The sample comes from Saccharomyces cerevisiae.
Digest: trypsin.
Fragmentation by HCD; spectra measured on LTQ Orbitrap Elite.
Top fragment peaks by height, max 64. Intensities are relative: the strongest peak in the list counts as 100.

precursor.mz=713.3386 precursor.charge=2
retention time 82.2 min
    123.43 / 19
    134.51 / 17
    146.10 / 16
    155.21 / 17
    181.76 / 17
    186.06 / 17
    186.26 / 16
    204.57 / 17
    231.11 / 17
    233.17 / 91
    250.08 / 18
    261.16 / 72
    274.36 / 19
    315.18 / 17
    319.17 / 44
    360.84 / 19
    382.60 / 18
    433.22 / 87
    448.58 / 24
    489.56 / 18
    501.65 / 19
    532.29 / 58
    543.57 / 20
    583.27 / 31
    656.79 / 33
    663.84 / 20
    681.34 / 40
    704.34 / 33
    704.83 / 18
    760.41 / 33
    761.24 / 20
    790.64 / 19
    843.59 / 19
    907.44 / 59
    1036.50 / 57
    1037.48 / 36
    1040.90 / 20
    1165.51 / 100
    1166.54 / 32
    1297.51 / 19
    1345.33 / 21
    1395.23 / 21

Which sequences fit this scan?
{"LFEEM(ox)K(succ)VNSGR": "99%"}

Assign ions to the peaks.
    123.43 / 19 [unassigned]
    134.51 / 17 [unassigned]
    146.10 / 16 [unassigned]
    155.21 / 17 [unassigned]
    181.76 / 17 [unassigned]
    186.06 / 17 [unassigned]
    186.26 / 16 [unassigned]
    204.57 / 17 [unassigned]
    231.11 / 17 [unassigned]
    233.17 / 91 [a(2)]
    250.08 / 18 [unassigned]
    261.16 / 72 [b(2)]
    274.36 / 19 [unassigned]
    315.18 / 17 [unassigned]
    319.17 / 44 [y(3)]
    360.84 / 19 [unassigned]
    382.60 / 18 [unassigned]
    433.22 / 87 [y(4)]
    448.58 / 24 [unassigned]
    489.56 / 18 [unassigned]
    501.65 / 19 [unassigned]
    532.29 / 58 [y(5)]
    543.57 / 20 [unassigned]
    583.27 / 31 [y(9)++]
    656.79 / 33 [y(10)++]
    663.84 / 20 [unassigned]
    681.34 / 40 [p-CH4SO++]
    704.34 / 33 [p-H2O++]
    704.83 / 18 [p-NH3++]
    760.41 / 33 [y(6)]
    761.24 / 20 [unassigned]
    790.64 / 19 [unassigned]
    843.59 / 19 [unassigned]
    907.44 / 59 [y(7)]
    1036.50 / 57 [unassigned]
    1037.48 / 36 [unassigned]
    1040.90 / 20 [unassigned]
    1165.51 / 100 [y(9)]
    1166.54 / 32 [unassigned]
    1297.51 / 19 [unassigned]
    1345.33 / 21 [unassigned]
    1395.23 / 21 [unassigned]